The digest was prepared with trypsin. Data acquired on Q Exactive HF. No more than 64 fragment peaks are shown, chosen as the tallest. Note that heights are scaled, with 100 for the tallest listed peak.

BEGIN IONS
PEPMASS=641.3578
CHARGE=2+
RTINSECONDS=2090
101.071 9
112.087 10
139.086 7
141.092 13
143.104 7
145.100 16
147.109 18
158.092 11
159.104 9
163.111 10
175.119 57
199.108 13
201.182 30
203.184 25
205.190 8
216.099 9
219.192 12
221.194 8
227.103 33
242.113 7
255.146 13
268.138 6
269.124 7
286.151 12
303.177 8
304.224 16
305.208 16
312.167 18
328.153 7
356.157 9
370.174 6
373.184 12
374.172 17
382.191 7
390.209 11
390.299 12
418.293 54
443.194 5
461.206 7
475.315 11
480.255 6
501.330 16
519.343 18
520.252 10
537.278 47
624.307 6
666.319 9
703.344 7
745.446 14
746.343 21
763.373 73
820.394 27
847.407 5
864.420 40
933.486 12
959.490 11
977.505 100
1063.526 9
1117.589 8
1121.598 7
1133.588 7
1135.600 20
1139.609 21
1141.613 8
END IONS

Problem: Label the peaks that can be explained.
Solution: y6 763.373 | y1 175.119 | b1 418.293 | y4 537.278 | y7 864.420 | int(PE) 227.103 | y6-17 746.343 | b2 519.343 | int(PEF) 374.172 | b2-18 501.330 | b4 745.446 | int(TP) 199.108 | y3-17 373.184 | y2-17 286.151 | a1 390.299 | y1-17 158.092 | y3 390.209 | Imm-R-17 112.087 | y4-17 520.252 | y5 666.319 | int(SQ) 216.099 | Imm-Q 101.071 | y2 303.177 | int(TPE) 328.153 | y6^2+ 382.191 | int(PEFS) 461.206

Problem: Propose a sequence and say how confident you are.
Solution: [iTRAQ8plex]-LTPEFSQR
Match confidence: high, 99%
Competing matches: none in contention

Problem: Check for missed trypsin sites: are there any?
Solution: Zero.